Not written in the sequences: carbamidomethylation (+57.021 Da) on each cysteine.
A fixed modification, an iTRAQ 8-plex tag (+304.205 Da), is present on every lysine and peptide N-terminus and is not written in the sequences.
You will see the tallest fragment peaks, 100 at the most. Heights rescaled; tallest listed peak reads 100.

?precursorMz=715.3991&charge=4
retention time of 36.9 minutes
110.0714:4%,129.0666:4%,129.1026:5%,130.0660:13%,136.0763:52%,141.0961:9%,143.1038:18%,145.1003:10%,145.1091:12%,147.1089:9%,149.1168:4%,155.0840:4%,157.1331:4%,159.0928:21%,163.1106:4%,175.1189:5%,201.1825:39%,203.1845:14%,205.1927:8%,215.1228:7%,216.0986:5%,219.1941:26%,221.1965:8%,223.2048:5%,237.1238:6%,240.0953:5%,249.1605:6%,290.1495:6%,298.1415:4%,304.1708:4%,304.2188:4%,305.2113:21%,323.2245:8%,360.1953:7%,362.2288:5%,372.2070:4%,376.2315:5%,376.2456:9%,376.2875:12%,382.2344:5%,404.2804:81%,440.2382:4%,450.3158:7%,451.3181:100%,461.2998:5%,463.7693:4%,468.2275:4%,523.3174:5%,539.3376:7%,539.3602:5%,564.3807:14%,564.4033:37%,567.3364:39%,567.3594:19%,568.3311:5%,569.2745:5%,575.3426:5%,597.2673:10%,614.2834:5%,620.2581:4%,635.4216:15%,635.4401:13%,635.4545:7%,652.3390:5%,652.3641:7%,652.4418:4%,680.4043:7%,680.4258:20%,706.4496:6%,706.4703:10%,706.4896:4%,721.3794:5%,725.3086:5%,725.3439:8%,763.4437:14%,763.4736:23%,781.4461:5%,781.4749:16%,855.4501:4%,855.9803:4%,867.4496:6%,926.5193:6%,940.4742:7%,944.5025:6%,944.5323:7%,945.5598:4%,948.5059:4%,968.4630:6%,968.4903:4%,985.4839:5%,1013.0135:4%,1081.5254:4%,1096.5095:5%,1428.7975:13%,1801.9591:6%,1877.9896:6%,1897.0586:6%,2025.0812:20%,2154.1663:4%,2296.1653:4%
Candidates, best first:
1) VYLTYLNTRPPSWEQAAIK 0.99
Modifications: only the fixed ones
Formula: C119[13C]14H208N32[15N]2O35
Calculated monoisotopic mass: 2857.5952 Da
Precursor mass error: -9.7 ppm
Cleavages seen: 15 of 18
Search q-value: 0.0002
Order not fixed by the main ion series: N7-R9, P11-S12
Marked peaks:
- 136.0763: immonium Y
- 159.0928: immonium W
- 216.0986: NT internal
- 305.2113: whole tag
- 376.2875: a1
- 404.2804: b1
- 451.3181: y1
- 539.3602: a2
- 564.4033: y2
- 567.3364: b2
- 575.3426: y7++
- 597.2673: PPSWE internal
- 635.4401: y3
- 652.4418: a3
- 680.4258: b3
- 706.4703: y4
- 763.4437: b10++
- 763.4736: b4-H2O
- 781.4749: b4
- 926.5193: b5-H2O
- 944.5323: b5
- 945.5598: y6-H2O
- 948.5059: b13++
- 1428.7975: b9
- 1801.9591: y13
- 1877.9896: b13-H2O
- 1897.0586: y14-H2O
- 2025.0812: b14

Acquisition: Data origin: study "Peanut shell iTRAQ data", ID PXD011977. The sample originates from Arachis hypogaea. The sample: run type: fraction series; material: shell; extract: high-pH reversed-phase peptide fraction; itraq channels: mixed treatment conditions. Enzyme used for proteolysis: trypsin. The peptides were measured on TripleTOF 5600.